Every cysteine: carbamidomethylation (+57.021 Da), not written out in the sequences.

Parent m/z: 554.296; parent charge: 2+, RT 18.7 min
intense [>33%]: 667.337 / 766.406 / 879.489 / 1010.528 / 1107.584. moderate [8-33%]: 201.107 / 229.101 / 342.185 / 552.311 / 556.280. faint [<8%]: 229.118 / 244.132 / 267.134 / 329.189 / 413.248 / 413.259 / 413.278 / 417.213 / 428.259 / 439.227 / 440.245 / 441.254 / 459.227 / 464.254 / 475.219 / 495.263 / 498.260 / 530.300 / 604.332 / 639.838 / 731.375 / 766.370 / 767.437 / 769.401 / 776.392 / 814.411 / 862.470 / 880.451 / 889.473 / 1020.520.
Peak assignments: 439.227: y3, 552.311: y4, 667.337: y5, 766.406: y6, 879.489: y7, 440.245: y7++, 1010.528: y8, 229.101: b2, 342.185: b3, 441.254: b4, 556.280: b5, 862.470: y7-NH3, 814.411: b7-H2O, 201.107: a2, 413.259: a4, 1107.584: p, 229.118: internal DL, 459.227: internal MIVD
Hits: {"PMIVDLYTR": "99%"}
Molecular formula: C50H82N12O14S
Monoisotopic mass: 1106.5794 Da
Backbone bonds with an ion: 6 of 8
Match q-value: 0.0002
Protein match: Glutaminase (glsA, B2UL96)
Location: 189-197
Precursor neutral mass: 1106.577 Da

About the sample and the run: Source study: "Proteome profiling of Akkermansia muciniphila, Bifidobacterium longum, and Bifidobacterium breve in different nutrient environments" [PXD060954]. The specimen is from Akkermansia muciniphila ATCC BAA-835. Sample details: strain: ATCC BAA-835; treatment: monoculture; medium: BHI base medium; material: cell pellet; time: 24 h. Proteolysis was carried out with trypsin. Recorded on timsTOF Pro.